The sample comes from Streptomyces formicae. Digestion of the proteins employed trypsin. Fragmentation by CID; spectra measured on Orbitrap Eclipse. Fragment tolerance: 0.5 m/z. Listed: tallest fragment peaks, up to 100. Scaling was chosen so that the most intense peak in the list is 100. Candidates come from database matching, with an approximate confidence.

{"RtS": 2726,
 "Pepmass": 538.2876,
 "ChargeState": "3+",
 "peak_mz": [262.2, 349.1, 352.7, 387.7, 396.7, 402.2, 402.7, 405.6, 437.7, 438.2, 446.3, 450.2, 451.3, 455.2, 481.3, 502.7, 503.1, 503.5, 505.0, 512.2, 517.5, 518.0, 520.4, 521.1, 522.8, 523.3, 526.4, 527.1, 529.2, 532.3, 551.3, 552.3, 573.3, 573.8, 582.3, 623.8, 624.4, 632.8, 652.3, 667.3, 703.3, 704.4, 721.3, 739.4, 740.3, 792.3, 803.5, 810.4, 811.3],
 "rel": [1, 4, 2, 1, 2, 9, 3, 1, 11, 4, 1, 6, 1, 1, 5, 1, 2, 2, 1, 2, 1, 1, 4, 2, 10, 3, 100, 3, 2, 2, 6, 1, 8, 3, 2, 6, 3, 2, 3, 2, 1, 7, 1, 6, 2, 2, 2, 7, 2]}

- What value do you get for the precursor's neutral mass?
  Taking the proton mass 1.00728 off the m/z and then multiplying by 3 gives 1611.841 Da.

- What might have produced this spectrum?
  [+304.2071]-NGDLVASTTTSSR
Confidence: 0.99
Other contenders: none close

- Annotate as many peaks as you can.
  349.1 y3; 402.2 b5++; 437.7 b6++; 450.2 y4; 451.3 y4 M+1; 481.3 b7++; 522.8 b8-H2O++; 551.3 y5; 552.3 y5 M+1; 623.8 b10-H2O++; 652.3 y6; 667.3 b11-H2O++; 704.4 b4; 739.4 y7; 740.3 y7 M+1; 803.5 b5; 810.4 y8; 811.3 y8 M+1

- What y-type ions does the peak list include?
  y3, y4, y5, y6, y7 and y8.

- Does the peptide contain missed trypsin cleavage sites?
  There are none.